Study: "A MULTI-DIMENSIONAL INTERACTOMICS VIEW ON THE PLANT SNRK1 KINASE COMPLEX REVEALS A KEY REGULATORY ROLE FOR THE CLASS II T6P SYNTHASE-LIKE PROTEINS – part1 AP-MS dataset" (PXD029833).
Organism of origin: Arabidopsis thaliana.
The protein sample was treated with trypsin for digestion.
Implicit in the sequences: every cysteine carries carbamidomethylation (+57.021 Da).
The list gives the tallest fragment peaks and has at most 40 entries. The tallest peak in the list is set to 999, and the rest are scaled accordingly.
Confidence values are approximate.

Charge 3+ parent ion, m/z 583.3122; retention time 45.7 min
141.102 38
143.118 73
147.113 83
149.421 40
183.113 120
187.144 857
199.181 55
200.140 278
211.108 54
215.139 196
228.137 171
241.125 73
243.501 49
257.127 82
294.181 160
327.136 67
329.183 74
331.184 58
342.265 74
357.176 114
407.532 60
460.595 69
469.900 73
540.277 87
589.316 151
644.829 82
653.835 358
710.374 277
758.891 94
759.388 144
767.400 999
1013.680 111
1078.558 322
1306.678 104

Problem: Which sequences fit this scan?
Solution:
1) TLNLEVEQLREEFK [almost certain]

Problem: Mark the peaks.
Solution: [(147.113, "y1"), (294.181, "y2"), (1078.558, "y8"), (589.316, "y9++"), (1306.678, "y10"), (653.835, "y10++"), (710.374, "y11++"), (767.400, "y12++"), (215.139, "b2"), (329.183, "b3"), (644.829, "y10-H2O++"), (758.891, "y12-NH3++"), (187.144, "a2"), (200.140, "internal LN-CO"), (228.137, "internal LN"), (357.176, "internal NLE"), (759.388, "y12-NH3++ isotope")]

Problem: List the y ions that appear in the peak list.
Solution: y1, y2, y8, y9, y10, y11 and y12.